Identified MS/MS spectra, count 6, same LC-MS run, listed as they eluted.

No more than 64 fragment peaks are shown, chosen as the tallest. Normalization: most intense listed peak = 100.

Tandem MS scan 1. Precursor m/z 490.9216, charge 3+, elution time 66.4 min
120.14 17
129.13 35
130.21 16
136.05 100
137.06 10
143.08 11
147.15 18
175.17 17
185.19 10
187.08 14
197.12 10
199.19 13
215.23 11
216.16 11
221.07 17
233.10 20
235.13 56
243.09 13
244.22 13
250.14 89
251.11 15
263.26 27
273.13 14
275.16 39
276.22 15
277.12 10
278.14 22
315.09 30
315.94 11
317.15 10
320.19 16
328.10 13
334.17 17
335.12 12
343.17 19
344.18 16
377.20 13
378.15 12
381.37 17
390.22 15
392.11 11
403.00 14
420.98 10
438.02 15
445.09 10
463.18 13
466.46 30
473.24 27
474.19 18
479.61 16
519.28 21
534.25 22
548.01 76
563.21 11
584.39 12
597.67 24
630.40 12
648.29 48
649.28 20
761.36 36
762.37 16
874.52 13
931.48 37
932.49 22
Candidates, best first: {"NYVYGLLEEDKK": "99%"}
Precursor mass error: +1.9 ppm | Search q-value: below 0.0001 | From protein: Uncharacterized protein (SPN3US_0032, G5DEC5) | Location: 147-158
Ions assigned: 136.05 imm(Y), 250.14 a2, 548.01 y9 2+, 648.29 y5, 275.16 y2, 931.48 y8, 761.36 y6, 129.13 y1-H2O, 466.46 y8 2+, 278.14 b2, 932.49 y8 M+1, 519.28 y4, 649.28 y5 M+1, 147.15 y1, 381.37 y6 2+, 762.37 y6 M+1, 438.02 y7 2+, 390.22 y3, 377.20 b3, 874.52 y7

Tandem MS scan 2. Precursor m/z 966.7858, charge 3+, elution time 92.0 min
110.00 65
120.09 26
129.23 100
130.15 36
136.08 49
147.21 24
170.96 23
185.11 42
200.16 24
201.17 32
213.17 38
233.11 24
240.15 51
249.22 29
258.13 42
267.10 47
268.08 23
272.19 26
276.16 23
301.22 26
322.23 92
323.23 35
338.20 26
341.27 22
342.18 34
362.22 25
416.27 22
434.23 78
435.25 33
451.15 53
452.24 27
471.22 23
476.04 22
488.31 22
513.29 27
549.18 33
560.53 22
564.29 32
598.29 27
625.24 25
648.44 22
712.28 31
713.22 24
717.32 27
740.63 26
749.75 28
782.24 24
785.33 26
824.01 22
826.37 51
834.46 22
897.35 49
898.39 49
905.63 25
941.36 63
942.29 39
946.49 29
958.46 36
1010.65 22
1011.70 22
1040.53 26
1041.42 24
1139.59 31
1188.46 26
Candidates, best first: {"IAHELM(+15.99)ADLEKETVDFVDNYDGTEK": "99%"}
Precursor mass error: +2.7 ppm | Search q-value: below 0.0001
Ions assigned: 322.23 b3, 434.23 y4, 110.00 imm(H), 941.36 y8, 451.15 b4, 826.37 y7, 897.35 b8, 136.08 imm(Y), 185.11 b2, 942.29 y8 M+1, 549.18 y5, 564.29 b5, 712.28 y6, 1139.59 b10, 749.75 b13 2+, 1040.53 y9, 120.09 imm(F), 905.63 y23 3+, 782.24 b7, 147.21 y1, 276.16 y2, 471.22 y8 2+, 416.27 y4-H2O

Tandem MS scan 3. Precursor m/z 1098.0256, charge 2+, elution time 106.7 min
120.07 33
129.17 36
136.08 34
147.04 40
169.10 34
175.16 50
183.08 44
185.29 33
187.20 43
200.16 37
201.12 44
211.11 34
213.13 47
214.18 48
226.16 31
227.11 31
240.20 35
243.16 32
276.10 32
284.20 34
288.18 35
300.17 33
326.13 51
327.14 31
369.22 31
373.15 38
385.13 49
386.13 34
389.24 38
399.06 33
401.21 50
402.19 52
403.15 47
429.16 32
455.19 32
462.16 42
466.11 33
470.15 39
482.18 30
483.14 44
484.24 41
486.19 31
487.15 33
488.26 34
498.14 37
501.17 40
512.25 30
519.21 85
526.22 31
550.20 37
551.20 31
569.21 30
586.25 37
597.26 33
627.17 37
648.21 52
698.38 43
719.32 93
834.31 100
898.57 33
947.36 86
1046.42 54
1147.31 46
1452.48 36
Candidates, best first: {"VNGDDLEASFTVIDAEGSVEK": "99%"}
Precursor mass error: +4.1 ppm | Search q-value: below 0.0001 | From protein: Uncharacterized protein (SPN3US_0054, G5DEE7) | Location: 285-305
Ions assigned: 834.31 y8, 719.32 y7, 947.36 y9, 519.21 y5, 1046.42 y10, 648.21 y6, 214.18 b2, 483.14 b5-H2O, 462.16 y4, 501.17 b5, 147.04 y1, 120.07 imm(F), 243.16 a3, 276.10 y2

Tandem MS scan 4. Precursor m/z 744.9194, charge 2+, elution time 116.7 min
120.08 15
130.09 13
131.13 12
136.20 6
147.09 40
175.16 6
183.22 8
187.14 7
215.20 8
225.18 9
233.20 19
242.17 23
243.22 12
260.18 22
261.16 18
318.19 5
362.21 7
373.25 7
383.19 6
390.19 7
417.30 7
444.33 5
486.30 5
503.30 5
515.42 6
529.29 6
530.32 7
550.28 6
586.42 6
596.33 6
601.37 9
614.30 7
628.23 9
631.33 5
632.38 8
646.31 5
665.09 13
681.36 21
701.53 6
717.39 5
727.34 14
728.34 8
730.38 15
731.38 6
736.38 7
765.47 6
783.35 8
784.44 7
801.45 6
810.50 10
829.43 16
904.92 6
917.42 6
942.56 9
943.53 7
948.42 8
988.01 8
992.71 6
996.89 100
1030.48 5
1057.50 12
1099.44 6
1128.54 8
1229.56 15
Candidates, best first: {"ELFLQVADISLLQ": "99%"}
Precursor mass error: +0.5 ppm | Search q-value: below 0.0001
Ions assigned: 147.09 y1, 242.17 y2-H2O, 260.18 y2, 730.38 b6, 1229.56 b11, 120.08 imm(F), 130.09 y1-NH3, 225.18 b2-H2O, 215.20 a2, 390.19 b3, 362.21 a3, 614.30 b5-NH3, 373.25 y3, 731.38 b6 M+1, 801.45 b7, 486.30 b4-NH3, 503.30 b4, 631.33 b5

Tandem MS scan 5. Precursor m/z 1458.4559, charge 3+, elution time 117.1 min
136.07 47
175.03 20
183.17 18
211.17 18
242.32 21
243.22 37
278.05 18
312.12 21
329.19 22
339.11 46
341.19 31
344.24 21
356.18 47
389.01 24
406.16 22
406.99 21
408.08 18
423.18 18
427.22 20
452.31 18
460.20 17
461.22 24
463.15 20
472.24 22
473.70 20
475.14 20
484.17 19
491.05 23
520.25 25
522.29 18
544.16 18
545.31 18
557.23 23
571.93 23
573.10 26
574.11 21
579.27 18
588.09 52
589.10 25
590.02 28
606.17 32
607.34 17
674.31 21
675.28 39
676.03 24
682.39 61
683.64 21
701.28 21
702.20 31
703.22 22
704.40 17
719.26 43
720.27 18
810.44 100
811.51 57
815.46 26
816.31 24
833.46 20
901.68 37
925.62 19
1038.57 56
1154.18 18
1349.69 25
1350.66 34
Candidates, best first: {"EAYNQLINPEPVM(+15.99)FPTVADLNVTPLQLPVDIDKPILAIR": "90%"}
Precursor mass error: +1.5 ppm | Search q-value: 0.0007 | From protein: Uncharacterized protein (SPN3US_0005, G5DE98) | Location: 142-180
Ions assigned: 810.44 y7, 682.39 y6, 811.51 y7 M+1, 1038.57 y9, 588.09 b5-H2O, 136.07 imm(Y), 719.26 b6, 675.28 y12 2+, 1350.66 b12-H2O, 606.17 b5, 702.20 b6-NH3, 341.19 y3-H2O, 589.10 b5-H2O M+1, 1349.69 y12, 472.24 y4, 701.28 b6-H2O, 175.03 y1, 925.62 y8, 720.27 b6 M+1, 522.29 b9 2+, 460.20 b4-H2O, 607.34 b5 M+1

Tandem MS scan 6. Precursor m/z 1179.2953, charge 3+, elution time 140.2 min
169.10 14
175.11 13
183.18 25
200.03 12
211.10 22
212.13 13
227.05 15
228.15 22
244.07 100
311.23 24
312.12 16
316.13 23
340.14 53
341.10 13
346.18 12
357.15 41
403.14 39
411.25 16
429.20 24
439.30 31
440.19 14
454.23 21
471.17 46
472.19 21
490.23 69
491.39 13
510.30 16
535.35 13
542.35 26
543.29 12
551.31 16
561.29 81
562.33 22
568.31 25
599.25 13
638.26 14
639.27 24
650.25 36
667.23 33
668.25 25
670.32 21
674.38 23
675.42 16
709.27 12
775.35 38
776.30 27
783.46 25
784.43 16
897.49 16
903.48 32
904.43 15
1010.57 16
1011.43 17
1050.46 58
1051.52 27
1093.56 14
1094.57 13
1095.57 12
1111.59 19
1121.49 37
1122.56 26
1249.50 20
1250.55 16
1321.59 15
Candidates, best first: {"DQLNPVPAM(+15.99)LLGALNLTPIEVAQAFQTIASGGNR": "99%"}
Precursor mass error: +3.8 ppm | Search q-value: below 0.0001
Ions assigned: 244.07 b2, 561.29 y6, 490.23 y5, 1050.46 y10, 340.14 b3-NH3, 471.17 b4, 357.15 b3, 403.14 y4, 775.35 y8, 1121.49 y11, 650.25 b6-NH3, 667.23 b6, 903.48 y9, 1051.52 y10 M+1, 1122.56 y11 M+1, 568.31 b5, 639.27 a6, 674.38 y7, 562.33 y6 M+1, 454.23 b4-NH3, 1249.50 y12, 1250.55 y12 M+1, 227.05 b2-NH3, 904.43 y9 M+1, 491.39 y5 M+1, 175.11 y1, 346.18 y3

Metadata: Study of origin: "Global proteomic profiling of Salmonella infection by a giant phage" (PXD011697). The specimen is from Salmonella phage SPN3US. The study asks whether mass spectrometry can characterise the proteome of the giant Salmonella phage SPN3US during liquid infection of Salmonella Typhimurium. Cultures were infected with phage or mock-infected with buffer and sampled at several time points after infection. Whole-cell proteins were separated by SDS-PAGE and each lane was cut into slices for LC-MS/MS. Sample details: material: cells; medium: M9CA medium with glucose. Proteins were subjected to digestion with trypsin. These spectra were measured on Orbitrap Fusion Lumos. Low-resolution MS/MS; allow 0.5 m/z on fragment masses.